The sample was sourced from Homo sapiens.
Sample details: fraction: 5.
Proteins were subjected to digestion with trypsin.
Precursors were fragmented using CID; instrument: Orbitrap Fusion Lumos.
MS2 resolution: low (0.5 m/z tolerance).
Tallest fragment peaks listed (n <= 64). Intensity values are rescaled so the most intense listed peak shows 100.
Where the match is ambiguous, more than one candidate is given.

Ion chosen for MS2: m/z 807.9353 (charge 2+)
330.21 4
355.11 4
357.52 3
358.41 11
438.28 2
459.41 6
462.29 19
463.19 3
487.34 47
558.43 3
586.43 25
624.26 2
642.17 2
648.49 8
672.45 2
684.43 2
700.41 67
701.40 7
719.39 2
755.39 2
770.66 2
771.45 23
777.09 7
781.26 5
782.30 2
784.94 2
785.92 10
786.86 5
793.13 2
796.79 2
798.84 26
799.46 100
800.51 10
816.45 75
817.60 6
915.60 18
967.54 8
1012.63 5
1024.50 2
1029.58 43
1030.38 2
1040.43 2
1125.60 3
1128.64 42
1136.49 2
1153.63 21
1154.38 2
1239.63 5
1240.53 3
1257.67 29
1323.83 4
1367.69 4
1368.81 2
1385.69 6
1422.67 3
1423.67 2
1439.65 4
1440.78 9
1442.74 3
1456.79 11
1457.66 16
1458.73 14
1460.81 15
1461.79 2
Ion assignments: 816.45 (y_8) | 700.41 (b_4) | 487.34 (b_2) | 1029.58 (y_10) | 1128.64 (y_11) | 1257.67 (y_12) | 798.84 (parent-H2O(2+)) | 586.43 (b_3) | 771.45 (a_5) | 1153.63 (b_9) | 462.29 (y_4) | 915.60 (y_9) | 358.41 (b_1) | 1440.78 (b_12) | 967.54 (b_7) | 648.49 (y_6) | 817.60 (y_8 13C) | 459.41 (a_2) | 1239.63 (y_12-H2O) | 1012.63 (y_10-NH3) | 1323.83 (b_11-H2O) | 330.21 (a_1) | 558.43 (a_3) | 463.19 (y_4 13C) | 1240.53 (y_12-H2O 13C) | 1125.60 (a_9) | 719.39 (y_7) | 672.45 (a_4) | 1024.50 (b_8)
What it could be: {"(tmt)-QEVNVPAGETSVR": "99%"}
Modified residues: a TMT 6/10/11-plex tag on the N-terminus; Chemical formula: C65[13C]4H116N19[15N]O24; Monoisotopic mass: 1613.8576 Da; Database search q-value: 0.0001; Source protein: Collagen alpha-1(VII) chain (COL7A1, Q02388); Protein's organism: Homo sapiens